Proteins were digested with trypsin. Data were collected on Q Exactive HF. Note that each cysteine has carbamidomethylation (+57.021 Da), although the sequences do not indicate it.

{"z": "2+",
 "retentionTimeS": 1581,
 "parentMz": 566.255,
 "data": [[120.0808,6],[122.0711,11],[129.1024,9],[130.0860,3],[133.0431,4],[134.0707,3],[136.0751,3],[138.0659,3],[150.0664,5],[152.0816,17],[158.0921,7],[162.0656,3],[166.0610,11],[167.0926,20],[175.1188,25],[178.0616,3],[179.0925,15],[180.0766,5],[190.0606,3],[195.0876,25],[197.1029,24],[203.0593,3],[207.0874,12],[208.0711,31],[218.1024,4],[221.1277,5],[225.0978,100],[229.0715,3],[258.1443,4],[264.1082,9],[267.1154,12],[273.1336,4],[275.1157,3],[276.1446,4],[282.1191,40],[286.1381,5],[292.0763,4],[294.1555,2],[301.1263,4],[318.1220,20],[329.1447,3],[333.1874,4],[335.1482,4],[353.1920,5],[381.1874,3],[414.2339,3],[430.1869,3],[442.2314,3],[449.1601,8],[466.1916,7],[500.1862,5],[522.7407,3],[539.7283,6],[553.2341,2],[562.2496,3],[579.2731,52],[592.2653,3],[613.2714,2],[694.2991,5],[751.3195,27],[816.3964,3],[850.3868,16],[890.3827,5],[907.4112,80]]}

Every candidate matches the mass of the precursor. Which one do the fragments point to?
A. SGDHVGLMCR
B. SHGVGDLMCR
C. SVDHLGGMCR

B, namely SHGVGDLMCR.

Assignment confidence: 0.99
Fragment matches:
- b2, 225.0978
- y8, 907.4112
- y4, 579.2731
- b3, 282.1191
- y6, 751.3195
- int. HG, 195.0876
- y1, 175.1188
- a2, 197.1029
- int. HG-CO, 167.0926
- y2-NH3, 318.1220
- y7, 850.3868
- b2-H2O, 207.0874
- b3-H2O, 264.1082
- y3-NH3, 449.1601
- y1-NH3, 158.0921
- y3, 466.1916
- y8-NH3, 890.3827
- y5, 694.2991
- int. GDL, 286.1381
- a4, 353.1920
- y2, 335.1482
- imm(C(cam)), 133.0431
- int. MC, 292.0763
- b4, 381.1874
- int. GVGD, 329.1447
- y4-NH3, 562.2496
- y9^2+, 522.7407
- int. HGV, 294.1555
- b6, 553.2341